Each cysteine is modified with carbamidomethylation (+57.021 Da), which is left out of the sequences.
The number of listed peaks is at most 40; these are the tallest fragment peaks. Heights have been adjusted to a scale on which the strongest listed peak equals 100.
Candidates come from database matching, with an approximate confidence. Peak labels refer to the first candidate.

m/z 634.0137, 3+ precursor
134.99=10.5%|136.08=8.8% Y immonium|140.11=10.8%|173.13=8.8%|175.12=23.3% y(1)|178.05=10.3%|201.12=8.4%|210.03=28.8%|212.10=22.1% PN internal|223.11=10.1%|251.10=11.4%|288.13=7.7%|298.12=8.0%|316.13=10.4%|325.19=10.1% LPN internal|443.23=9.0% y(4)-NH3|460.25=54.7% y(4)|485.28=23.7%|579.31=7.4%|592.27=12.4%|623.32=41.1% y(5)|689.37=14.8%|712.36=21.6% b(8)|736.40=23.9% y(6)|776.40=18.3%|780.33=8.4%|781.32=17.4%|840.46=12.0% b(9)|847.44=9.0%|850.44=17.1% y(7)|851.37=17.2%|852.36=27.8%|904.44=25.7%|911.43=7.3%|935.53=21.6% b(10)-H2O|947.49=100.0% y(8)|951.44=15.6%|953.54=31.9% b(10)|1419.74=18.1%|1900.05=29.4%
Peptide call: KGGPATAEKLPNIYPSTR
Posterior probability: 90%
Chemical formula: C84H138N24O26
Calculated mass: 1899.0214 Da
Precursor mass error: -1.1 ppm
Explained intensity: 51%
Taxon: Saccharomyces cerevisiae
Precursor neutral mass: 1899.019 Da
Residues whose order the peaks leave open: K1-E8, P15-T17

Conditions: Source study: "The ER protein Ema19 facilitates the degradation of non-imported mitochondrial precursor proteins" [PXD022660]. The study's record names Chlamydomonas reinhardtii and Saccharomyces cerevisiae. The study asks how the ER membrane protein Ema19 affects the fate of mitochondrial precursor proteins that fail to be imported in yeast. Sample details: material: cell lysate; medium: full medium with 2% glucose; extract: GFP-Trap co-immunoprecipitation, on-bead tryptic digest. The digestion used trypsin. Tandem mass spectra were obtained on Q Exactive HF. The software merged each recognised isotope cluster into one peak at charge 1.